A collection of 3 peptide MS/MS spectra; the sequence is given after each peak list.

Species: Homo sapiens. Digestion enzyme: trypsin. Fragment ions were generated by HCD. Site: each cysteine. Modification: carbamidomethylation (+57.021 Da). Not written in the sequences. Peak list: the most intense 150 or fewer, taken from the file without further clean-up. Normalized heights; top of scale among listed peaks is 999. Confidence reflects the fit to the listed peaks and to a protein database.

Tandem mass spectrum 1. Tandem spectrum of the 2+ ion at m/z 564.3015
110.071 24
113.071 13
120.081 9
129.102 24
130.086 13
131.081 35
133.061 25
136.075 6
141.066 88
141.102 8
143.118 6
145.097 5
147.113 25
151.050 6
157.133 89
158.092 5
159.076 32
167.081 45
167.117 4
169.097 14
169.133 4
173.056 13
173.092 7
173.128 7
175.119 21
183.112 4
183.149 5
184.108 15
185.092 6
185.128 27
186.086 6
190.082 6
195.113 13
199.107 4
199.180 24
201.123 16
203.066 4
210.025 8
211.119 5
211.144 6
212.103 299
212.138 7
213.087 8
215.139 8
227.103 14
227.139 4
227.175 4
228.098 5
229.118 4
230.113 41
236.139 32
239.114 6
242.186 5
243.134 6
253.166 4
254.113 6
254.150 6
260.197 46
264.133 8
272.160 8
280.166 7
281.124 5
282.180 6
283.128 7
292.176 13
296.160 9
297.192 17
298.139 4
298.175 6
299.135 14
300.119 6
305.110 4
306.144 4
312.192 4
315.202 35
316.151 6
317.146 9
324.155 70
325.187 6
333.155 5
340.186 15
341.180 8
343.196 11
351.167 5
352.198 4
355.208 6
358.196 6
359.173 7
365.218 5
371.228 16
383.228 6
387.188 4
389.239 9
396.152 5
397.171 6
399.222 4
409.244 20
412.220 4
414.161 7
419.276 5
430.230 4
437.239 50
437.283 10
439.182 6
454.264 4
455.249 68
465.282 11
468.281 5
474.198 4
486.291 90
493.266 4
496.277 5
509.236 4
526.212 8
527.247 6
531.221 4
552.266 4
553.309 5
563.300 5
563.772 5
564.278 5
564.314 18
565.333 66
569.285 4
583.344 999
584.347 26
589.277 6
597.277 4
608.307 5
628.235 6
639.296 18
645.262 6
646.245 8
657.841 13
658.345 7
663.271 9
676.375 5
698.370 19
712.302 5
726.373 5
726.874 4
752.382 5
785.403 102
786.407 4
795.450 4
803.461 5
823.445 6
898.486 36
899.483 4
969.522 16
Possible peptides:
- GTAISDPPELK [almost certain]
Mods: none | Molecular formula: C49H82N12O18 | Calculated mass: 1126.5870 Da | Precursor error: +1.3 ppm | Backbone bonds with an ion: 9 of 10 | Protein: Nebulette (NEBL, O76041) | Protein's organism: Homo sapiens
Interpreted peaks:
147.113  y1
260.197  y2
389.239  y3
486.291  y4
583.344  y5
292.176  y5^2
698.370  y6
785.403  y7
898.486  y8
969.522  y9
159.076  b2
230.113  b3
343.196  b4
430.230  b5
129.102  y1-H2O
130.086  y1-NH3
242.186  y2-H2O
371.228  y3-H2O
468.281  y4-H2O
141.066  b2-H2O
212.103  b3-H2O
325.187  b4-H2O
412.220  b5-H2O
527.247  b6-H2O
131.081  a2
315.202  a4
145.097  TA-CO internal
157.133  AI-CO internal
167.117  PP-CO internal
173.092  TA internal
173.128  IS-CO internal
183.112  IS-H2O internal
185.092  DP-CO internal
185.128  AI internal
195.113  PP internal
199.107  PE-CO internal
201.123  IS internal
203.066  SD internal
213.087  DP internal
215.139  EL-CO internal
227.103  PE internal
243.134  EL internal
254.150  AIS-H2O internal
272.160  AIS internal
298.139  ISD-H2O internal
300.119  SDP internal
306.144  PPE-H2O internal
316.151  ISD internal
324.155  PPE internal
340.186  PEL internal
387.188  AISD internal
397.171  SDPP internal
437.239  PPEL internal
439.182  DPPE internal
584.347  y5 iso1
786.407  y7 iso1
899.483  y8 iso1

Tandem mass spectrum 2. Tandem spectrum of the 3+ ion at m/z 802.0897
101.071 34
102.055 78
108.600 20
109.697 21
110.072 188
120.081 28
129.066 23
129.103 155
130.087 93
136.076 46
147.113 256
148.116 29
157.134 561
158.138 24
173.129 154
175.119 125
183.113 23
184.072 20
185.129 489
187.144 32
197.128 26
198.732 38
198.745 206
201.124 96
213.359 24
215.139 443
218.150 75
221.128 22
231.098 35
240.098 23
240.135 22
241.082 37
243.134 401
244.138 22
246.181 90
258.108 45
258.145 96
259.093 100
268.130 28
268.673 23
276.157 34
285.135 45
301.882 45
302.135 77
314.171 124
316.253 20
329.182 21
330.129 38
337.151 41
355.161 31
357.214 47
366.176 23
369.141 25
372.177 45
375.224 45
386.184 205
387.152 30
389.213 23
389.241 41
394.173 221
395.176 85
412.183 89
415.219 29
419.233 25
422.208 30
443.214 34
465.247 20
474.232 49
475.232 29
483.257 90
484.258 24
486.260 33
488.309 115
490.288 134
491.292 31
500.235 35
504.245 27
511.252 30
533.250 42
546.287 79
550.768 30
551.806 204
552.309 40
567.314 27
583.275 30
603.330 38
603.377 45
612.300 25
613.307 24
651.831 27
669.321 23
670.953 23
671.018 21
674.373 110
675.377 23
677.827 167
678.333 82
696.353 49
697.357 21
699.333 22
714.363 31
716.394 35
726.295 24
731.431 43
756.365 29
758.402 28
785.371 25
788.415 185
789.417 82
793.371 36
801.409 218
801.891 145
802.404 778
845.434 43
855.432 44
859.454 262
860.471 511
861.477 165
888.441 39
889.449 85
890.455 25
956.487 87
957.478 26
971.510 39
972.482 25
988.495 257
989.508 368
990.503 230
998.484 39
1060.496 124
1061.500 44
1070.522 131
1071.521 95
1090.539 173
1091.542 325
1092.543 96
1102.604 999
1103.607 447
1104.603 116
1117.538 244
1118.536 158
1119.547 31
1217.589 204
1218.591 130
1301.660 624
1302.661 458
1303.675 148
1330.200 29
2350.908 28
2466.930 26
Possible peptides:
- (+43.01)-LASYLEKVRALEEANADLEVK [highly likely]
Mods: carbamylation on the N-terminus | Molecular formula: C105H174N28O36 | Calculated mass: 2403.2646 Da | Precursor error: -7.2 ppm | Backbone bonds with an ion: 11 of 20 | Protein: Keratin, type I cytoskeletal 13 (KRT13, P13646) | Protein's organism: Homo sapiens
Interpreted peaks:
147.113  y1
246.181  y2
375.224  y3
488.309  y4
603.330  y5
674.373  y6
788.415  y7
859.454  y8
988.495  y9
1117.538  y10
1301.660  y12
130.087  y1-NH3
357.214  y3-H2O
129.103  a1
314.171  ALE internal
330.129  EEA internal
372.177  LEE internal
443.214  ALEE internal
102.055  imm E
136.076  imm Y
148.116  y1 iso1
675.377  y6 iso1
789.417  y7 iso1
1118.536  y10 iso1
1119.547  y10 iso2
1302.661  y12 iso1
1303.675  y12 iso2

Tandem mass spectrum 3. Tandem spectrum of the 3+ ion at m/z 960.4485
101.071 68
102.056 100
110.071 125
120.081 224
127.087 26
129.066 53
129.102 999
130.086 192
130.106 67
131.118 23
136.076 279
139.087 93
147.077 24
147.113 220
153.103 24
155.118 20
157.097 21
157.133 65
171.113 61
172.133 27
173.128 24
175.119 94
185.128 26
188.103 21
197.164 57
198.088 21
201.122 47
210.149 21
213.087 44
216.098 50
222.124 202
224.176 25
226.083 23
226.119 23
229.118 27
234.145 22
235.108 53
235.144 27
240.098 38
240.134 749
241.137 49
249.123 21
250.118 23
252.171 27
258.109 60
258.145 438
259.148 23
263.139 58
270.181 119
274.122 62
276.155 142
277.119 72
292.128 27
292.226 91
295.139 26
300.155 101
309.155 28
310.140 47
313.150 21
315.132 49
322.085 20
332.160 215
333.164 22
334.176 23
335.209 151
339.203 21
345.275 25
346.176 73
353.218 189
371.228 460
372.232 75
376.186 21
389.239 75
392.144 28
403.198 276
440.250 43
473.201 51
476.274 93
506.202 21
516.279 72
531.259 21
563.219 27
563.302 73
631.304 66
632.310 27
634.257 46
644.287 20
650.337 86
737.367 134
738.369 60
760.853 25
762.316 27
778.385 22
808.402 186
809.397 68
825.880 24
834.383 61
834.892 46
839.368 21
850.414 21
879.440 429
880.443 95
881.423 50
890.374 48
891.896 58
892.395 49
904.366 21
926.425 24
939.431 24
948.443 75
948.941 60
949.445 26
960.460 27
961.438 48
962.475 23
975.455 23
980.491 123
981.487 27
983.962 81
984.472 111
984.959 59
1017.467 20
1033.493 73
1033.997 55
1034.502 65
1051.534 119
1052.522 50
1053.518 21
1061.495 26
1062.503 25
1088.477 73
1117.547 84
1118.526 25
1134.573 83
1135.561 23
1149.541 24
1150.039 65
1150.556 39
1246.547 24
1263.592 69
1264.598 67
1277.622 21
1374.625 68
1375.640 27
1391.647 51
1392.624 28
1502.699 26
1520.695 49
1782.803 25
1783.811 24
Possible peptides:
- (+42.01)-EKLCYVALDFEQEMAMAASSSSLEK [highly likely]
Mods: acetylation on the N-terminus | Molecular formula: C123H195N29O44S3 | Calculated mass: 2878.3075 Da | Precursor error: +5.6 ppm | Backbone bonds with an ion: 11 of 24 | Protein: POTE ankyrin domain family member I (POTEI, P0CG38) | Protein's organism: Homo sapiens
Interpreted peaks:
147.113  y1
276.155  y2
389.239  y3
476.274  y4
563.302  y5
650.337  y6
737.367  y7
808.402  y8
879.440  y9
300.155  b2
834.383  b13^2
129.102  y1-H2O
130.086  y1-NH3
258.145  y2-H2O
371.228  y3-H2O
1520.695  b12-H2O
760.853  b12-H2O^2
926.425  b15-H2O^2
274.122  AMA internal
334.176  YVA internal
376.186  LDF internal
392.144  DFE internal
101.071  imm Q
102.056  imm E
120.081  imm F
136.076  imm Y
130.106  y1-H2O iso1
259.148  y2-H2O iso1
372.232  y3-H2O iso1
738.369  y7 iso1
834.892  b13^2 iso1
880.443  y9 iso1